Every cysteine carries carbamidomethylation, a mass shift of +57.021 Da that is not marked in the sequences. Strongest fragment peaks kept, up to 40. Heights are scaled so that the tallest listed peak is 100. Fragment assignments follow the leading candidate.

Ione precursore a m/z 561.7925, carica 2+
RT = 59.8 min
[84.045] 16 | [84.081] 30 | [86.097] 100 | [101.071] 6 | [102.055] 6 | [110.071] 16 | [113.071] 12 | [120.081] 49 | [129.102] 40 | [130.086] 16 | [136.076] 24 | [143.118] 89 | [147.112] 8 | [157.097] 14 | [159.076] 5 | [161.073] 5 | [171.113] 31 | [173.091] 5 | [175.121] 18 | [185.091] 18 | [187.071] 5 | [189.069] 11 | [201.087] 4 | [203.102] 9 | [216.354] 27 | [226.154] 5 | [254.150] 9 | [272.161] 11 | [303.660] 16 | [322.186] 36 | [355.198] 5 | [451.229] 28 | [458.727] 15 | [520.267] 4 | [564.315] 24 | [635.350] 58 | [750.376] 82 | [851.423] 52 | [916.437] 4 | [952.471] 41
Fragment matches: 175.121 y(1) +R | 322.186 y(2) +F | 451.229 y(3) +E | 564.315 y(4) +I | 635.350 y(5) +A | 750.376 y(6) +D | 851.423 y(7) +T | 952.471 y(8) +T | 171.113 b(2) +GL | 272.161 b(3) +T | 254.150 b(3)-H2O | 355.198 b(4)-H2O | 143.118 a(2) | 159.076 int(DA-CO) | 185.091 int(TT-H2O) | 187.071 int(DA) | 203.102 int(TT) | 84.045 imm E-H2O | 86.097 imm L/I | 102.055 imm E | 120.081 imm F
Peptide candidates: {"GLTTDAIEFR": "near certain"}
Modifications: none
Elemental formula: C49H79N13O17
Share of listed intensity explained: 72%
From protein: Glycine--tRNA ligase beta subunit (glyS, Q8CWY5)
Location: 98-107
Organism: Streptococcus mutans
Observed mass: 1121.570 Da
Residues whose order the peaks leave open: G1-L2

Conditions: The material is from Streptococcus mutans serotype C. Sample details: material: cytoplasmic membrane; medium: Terleckyj defined medium; genotype: wild type. The sample was digested using trypsin. MS/MS acquired on Q Exactive HF.